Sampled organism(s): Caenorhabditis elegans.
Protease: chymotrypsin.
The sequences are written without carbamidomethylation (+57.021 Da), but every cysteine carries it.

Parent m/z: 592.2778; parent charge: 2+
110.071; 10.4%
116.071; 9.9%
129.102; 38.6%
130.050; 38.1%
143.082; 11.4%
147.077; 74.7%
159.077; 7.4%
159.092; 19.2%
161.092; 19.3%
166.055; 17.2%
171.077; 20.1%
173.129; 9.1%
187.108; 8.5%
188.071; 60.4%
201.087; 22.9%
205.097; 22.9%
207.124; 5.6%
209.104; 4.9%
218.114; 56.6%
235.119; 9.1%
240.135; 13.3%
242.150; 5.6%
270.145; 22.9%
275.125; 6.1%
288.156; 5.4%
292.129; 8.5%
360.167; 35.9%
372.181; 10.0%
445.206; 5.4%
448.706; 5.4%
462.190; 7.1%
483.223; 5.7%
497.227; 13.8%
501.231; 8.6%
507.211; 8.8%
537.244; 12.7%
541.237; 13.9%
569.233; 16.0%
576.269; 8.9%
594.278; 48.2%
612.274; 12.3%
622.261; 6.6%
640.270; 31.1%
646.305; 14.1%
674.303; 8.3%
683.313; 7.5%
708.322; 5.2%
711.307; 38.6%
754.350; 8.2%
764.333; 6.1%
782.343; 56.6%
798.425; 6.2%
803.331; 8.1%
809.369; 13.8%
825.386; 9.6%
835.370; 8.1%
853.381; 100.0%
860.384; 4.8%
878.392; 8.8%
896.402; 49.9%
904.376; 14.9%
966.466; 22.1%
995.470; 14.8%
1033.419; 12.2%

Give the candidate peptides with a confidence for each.
STVSTNPHHGF [confident]

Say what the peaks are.
360.167 → y3
497.227 → y4
594.278 → y5
708.322 → y6
809.369 → y7
896.402 → y8
448.706 → y8(2+)
995.470 → y9
288.156 → b3
205.097 → y2-18
878.392 → y8-18
171.077 → b2-18
270.145 → b3-18
501.231 → b10-17(2+)
161.092 → a2
372.181 → internal PHH
110.071 → imm(H)

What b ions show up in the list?
b3.

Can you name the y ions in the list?
y3, y4, y5, y6, y7, y8 and y9.

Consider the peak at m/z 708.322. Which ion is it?
m/z 708.322 is due to y6, that is, the last 6 residues (NPHHGF), charge 1+.

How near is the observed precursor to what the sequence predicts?
The computed m/z is 592.2782; the error is therefore -0.6 ppm.